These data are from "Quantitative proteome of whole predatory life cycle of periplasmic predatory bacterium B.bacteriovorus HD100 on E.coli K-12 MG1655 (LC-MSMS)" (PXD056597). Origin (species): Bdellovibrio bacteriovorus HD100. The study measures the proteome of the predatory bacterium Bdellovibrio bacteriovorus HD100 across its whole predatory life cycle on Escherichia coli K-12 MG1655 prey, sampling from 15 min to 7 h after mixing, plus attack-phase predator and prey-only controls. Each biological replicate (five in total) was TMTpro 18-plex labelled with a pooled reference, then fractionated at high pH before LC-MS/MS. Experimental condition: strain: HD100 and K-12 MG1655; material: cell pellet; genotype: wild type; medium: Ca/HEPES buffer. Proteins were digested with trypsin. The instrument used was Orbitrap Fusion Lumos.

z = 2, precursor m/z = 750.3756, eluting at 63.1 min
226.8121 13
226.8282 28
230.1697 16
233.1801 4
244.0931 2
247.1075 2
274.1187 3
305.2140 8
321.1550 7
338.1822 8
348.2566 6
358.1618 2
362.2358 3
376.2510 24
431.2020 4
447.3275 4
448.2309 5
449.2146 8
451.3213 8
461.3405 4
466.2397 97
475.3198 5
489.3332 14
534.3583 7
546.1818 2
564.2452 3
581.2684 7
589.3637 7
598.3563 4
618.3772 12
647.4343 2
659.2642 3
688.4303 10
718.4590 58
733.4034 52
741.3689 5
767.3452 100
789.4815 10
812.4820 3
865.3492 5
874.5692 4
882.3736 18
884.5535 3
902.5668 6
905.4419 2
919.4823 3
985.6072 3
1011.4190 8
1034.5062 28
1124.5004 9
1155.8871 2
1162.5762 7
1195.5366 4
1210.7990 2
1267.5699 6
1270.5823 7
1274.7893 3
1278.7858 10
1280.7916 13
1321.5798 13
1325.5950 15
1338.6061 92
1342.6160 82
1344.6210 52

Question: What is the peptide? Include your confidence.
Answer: [TMTpro]-AIEDWDQYR (99%)

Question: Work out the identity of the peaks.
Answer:
m/z 338.1822: y2
m/z 466.2397: y3
m/z 581.2684: y4
m/z 767.3452: y5
m/z 882.3736: y6
m/z 1011.4190: y7
m/z 1124.5004: y8
m/z 376.2510: b1
m/z 489.3332: b2
m/z 618.3772: b3
m/z 733.4034: b4
m/z 919.4823: b5
m/z 1034.5062: b6
m/z 1162.5762: b7
m/z 321.1550: y2-NH3
m/z 448.2309: y3-H2O
m/z 449.2146: y3-NH3
m/z 564.2452: y4-NH3
m/z 865.3492: y6-NH3
m/z 348.2566: a1
m/z 461.3405: a2
m/z 741.3689: precursor-H2O++
m/z 244.0931: internal DQ
m/z 358.1618: internal IED
m/z 546.1818: internal EDWD
m/z 305.2140: whole tag
Another precursor seems to contribute: [TMTpro]-GLNVTIM[Oxidation]K[TMTpro], 2+, precursor 750.46. Ions: y1 451.3213, b2 475.3198, b3 589.3637, y2 598.3563, b4 688.4303, b5 789.4815, y4 812.4820, b6 902.5668